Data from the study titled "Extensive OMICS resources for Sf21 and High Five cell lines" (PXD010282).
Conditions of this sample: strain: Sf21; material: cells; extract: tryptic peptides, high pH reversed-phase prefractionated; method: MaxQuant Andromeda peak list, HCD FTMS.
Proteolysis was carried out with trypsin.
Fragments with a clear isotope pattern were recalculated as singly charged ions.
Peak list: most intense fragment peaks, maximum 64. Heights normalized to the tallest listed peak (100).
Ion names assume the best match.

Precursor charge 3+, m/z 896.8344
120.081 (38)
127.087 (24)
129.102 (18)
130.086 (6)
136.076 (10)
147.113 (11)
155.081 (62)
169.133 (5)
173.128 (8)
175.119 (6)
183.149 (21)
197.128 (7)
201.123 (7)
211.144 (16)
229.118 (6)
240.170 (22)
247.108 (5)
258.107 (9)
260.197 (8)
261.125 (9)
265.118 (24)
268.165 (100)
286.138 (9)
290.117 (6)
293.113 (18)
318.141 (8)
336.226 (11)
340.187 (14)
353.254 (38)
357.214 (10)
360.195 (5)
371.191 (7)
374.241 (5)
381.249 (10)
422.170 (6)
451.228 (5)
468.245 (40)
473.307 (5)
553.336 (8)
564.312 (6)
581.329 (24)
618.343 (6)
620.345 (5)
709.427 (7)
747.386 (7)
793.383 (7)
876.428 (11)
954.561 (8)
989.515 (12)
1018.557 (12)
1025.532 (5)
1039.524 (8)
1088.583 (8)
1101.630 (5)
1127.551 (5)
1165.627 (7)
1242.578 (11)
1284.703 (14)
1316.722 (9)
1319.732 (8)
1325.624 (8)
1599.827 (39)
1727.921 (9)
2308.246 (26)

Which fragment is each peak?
{"147.113": "y1 +K", "260.197": "y2 +L", "618.343": "y5 +TQE", "747.386": "y6 +E", "876.428": "y7 +E", "989.515": "y8 +I", "1088.583": "y9 +V", "1284.703": "y11 +PV", "1599.827": "y14 +PSM", "1727.921": "y15 +K", "2308.246": "y20", "155.081": "b2 +GP", "268.165": "b3 +L", "381.249": "b4 +I", "129.102": "y1-H2O", "130.086": "y1-NH3", "127.087": "a2", "240.170": "a3", "353.254": "a4", "169.133": "internal PV-CO", "183.149": "internal PL-CO", "197.128": "internal PV", "211.144": "internal PL", "258.107": "internal EQ", "340.187": "internal PIE", "371.191": "internal IEQ", "468.245": "internal PIEQ", "581.329": "internal PIEQI", "709.427": "internal PIEQIK"}

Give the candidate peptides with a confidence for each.
GPLIPIEQIKPSMPVVIEETQELK (confidence 99%)

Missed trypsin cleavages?
None present.

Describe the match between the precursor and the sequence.
Referenced to the computed m/z of 896.8346, the error is -0.2 ppm.